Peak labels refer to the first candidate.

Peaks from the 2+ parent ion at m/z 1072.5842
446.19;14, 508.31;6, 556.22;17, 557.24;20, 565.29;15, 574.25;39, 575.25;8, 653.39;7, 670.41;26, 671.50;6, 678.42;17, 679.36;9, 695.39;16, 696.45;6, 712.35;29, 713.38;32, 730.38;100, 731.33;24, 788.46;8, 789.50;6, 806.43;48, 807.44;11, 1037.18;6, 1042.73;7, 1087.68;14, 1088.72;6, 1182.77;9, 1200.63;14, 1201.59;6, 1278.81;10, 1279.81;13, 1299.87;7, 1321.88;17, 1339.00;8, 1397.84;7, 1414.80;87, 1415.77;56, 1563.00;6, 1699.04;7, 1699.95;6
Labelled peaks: y4 446.19; y6 +QR 730.38; b6 565.29; b7 +L 678.42; b8 +Q 806.43; b11 +PLA 1087.68; b12 +I 1200.63; b13 +V 1299.87; b14 +D 1414.80; b16 +QR 1699.04; y6-H2O 712.35; y6-NH3 713.38; y14-NH3 1563.00; b8-H2O 788.46; b12-H2O 1182.77; b14-NH3 1397.84; b7 isotope 679.36; y6 isotope 731.33; b8 isotope 807.44; b11 isotope 1088.72; b12 isotope 1201.59; b14 isotope 1415.77; b16 isotope 1699.95
Shortlist:
* VAAGHELQPLAIVDQRPSSR (confidence 90%)
Formula: C92H154N30O29
Calculated monoisotopic mass: 2143.1498 Da
Error: +1.9 ppm
Bond coverage: 8 of 19
Precursor neutral mass: 2143.154 Da

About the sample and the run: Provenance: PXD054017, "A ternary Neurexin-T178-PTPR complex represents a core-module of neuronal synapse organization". Species in the dataset: Mus musculus and Rattus norvegicus. Conditions of this sample: material: brain membrane fraction; treatment: affinity purification with anti-NRX1-3; method: Orbitrap Elite, CID top10. Protease for the digest: trypsin. MS2 resolution: low (0.5 m/z tolerance).